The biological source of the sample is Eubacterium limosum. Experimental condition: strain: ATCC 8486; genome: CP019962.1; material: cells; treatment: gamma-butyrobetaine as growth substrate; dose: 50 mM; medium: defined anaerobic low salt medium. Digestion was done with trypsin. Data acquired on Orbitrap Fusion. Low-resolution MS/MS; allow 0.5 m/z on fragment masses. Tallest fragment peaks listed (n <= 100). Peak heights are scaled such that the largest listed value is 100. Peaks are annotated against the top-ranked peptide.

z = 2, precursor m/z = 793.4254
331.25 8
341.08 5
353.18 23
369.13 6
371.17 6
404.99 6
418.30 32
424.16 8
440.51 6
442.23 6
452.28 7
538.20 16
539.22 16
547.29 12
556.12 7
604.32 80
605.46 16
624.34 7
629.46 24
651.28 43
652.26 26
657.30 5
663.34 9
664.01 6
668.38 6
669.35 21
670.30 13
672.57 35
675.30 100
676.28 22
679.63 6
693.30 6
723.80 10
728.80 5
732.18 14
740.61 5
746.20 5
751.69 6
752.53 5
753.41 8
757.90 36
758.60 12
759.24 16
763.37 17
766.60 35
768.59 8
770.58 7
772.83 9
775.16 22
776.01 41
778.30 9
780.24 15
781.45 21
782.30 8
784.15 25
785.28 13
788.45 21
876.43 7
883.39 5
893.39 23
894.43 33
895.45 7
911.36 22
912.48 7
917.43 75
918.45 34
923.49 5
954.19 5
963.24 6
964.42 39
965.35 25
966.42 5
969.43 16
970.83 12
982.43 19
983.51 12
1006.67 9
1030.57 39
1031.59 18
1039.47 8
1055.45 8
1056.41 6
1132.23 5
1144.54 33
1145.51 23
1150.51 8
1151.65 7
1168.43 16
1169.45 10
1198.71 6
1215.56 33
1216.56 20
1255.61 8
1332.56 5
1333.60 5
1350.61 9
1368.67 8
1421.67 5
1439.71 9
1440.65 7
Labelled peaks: y3 +IAK = 331.25, y4 +S = 418.30, y5 +E = 547.29, y6 +G = 604.32, y7 +A = 675.30, y8 +I = 788.45, y9 +E = 917.43, y10 +L = 1030.57, y11 +N = 1144.54, y12 +A = 1215.56, y13 2+ +Q = 672.57, y14 2+ +L = 728.80, b3 +ELQ = 371.17, b4 +A = 442.23, b5 +N = 556.12, b6 +L = 669.35, b8 +EI = 911.36, b9 +A = 982.43, b10 +G = 1039.47, b11 +E = 1168.43, b12 +S = 1255.61, b13 +I = 1368.67, b14 +A = 1439.71, y7-H2O = 657.30, b3-H2O = 353.18, b4-H2O = 424.16, b5-H2O = 538.20, b5-NH3 = 539.22, b6-H2O = 651.28, b7-H2O = 780.24, b8-H2O = 893.39, b8-NH3 = 894.43, b9-H2O = 964.42, b11-H2O = 1150.51, b13-H2O = 1350.61, b14-H2O = 1421.67, a8 = 883.39, y6 isotope = 605.46, y7 isotope = 676.28, b8-NH3 isotope = 895.45, b8 isotope = 912.48, y9 isotope = 918.45, b9-H2O isotope = 965.35, b9 isotope = 983.51, y10 isotope = 1031.59, y11 isotope = 1145.51, b11 isotope = 1169.45, y12 isotope = 1216.56, b14 isotope = 1440.65
Proposed peptides:
1. ELQANLEIAGESIAK (prob. 99%)
Chemical formula: C68H116N18O25
Monoisotopic mass: 1584.8359 Da
Error: +0.2 ppm
Share of listed intensity explained: 65%
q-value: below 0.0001
Residues whose order the peaks leave open: none